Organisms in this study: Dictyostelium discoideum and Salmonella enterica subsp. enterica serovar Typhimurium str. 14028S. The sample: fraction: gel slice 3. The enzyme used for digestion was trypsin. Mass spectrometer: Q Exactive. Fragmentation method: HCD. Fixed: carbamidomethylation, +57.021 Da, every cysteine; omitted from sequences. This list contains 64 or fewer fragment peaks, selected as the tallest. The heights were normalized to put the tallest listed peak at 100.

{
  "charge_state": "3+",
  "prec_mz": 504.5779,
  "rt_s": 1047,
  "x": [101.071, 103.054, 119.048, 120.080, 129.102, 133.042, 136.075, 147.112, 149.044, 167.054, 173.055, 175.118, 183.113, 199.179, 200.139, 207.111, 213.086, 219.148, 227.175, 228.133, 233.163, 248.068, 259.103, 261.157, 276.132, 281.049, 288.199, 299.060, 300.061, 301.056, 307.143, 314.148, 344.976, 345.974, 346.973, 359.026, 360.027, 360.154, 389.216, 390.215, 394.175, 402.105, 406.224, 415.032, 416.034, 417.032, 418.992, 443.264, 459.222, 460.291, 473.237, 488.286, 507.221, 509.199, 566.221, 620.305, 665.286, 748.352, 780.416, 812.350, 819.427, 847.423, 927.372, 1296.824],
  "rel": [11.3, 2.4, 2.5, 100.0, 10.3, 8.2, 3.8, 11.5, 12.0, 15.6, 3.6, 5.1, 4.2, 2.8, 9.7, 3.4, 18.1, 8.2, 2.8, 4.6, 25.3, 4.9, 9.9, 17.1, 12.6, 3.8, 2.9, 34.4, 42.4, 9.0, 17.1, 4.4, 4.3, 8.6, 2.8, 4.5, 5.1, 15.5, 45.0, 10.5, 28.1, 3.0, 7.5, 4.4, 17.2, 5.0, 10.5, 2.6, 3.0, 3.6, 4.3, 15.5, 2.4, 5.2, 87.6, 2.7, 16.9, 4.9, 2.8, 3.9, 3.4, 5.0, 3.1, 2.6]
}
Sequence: IFQVPDFVGDSCK
Estimated confidence: firm, 99%
Lower-ranked matches: none close
PTMs: only the fixed ones
Elemental formula: C68H102N16O21S
Calculated monoisotopic mass: 1510.7126 Da
Mass error: -0.5 ppm
Intensity explained: 64%
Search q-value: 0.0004
Protein match: Major vault protein alpha (mvpA, P34118)
Species: Dictyostelium discoideum
Peak labels: 120.080 (imm. F), 566.221 (y5), 389.216 (b3), 394.175 (y3), 233.163 (a2), 213.086 (internal PD), 261.157 (b2), 307.143 (y2), 665.286 (y6), 488.286 (b4), 360.154 (internal PDF), 276.132 (internal FQ), 147.112 (y1), 101.071 (imm. Q), 129.102 (y1-18), 200.139 (internal QV-28), 133.042 (imm. C(cam)), 509.199 (y4), 847.423 (b7), 248.068 (internal SC), 228.133 (internal QV), 812.350 (y7), 173.055 (internal GD), 460.291 (a4), 927.372 (y8), 459.222 (internal VPDF)